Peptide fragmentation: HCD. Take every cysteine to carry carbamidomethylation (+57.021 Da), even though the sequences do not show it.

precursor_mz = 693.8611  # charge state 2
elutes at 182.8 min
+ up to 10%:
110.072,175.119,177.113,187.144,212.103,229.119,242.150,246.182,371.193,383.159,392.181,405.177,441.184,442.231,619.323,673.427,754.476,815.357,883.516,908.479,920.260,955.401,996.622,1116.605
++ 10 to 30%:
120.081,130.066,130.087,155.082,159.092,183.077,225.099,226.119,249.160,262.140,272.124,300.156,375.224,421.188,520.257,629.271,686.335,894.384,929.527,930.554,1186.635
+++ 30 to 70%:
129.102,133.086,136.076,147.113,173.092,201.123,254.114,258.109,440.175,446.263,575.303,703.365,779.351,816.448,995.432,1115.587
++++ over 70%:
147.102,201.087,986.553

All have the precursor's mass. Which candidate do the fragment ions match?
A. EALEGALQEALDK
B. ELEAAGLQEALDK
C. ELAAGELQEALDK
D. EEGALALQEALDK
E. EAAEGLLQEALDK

The peptide is EAAEGLLQEALDK (E). Matched b and y ions per candidate: 9 for A, 7 for B, 8 for C, 7 for D and 13 for E.

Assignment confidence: confident
Fragment matches:
- 129.102: y1-H2O
- 130.087: y1-NH3
- 147.113: y1
- 173.092: a2
- 183.077: b2-H2O
- 201.087: b2
- 201.123: int LD-CO
- 229.119: int LD
- 242.150: int LQ
- 254.114: b3-H2O
- 258.109: int QE
- 262.140: y2
- 272.124: b3
- 300.156: int EGL
- 371.193: int LQE
- 375.224: y3
- 383.159: b4-H2O
- 440.175: b5-H2O
- 442.231: int LQEA
- 446.263: y4
- 575.303: y5
- 686.335: y6-NH3
- 703.365: y6
- 816.448: y7
- 929.527: y8
- 986.553: y9
- 1115.587: y10
- 1186.635: y11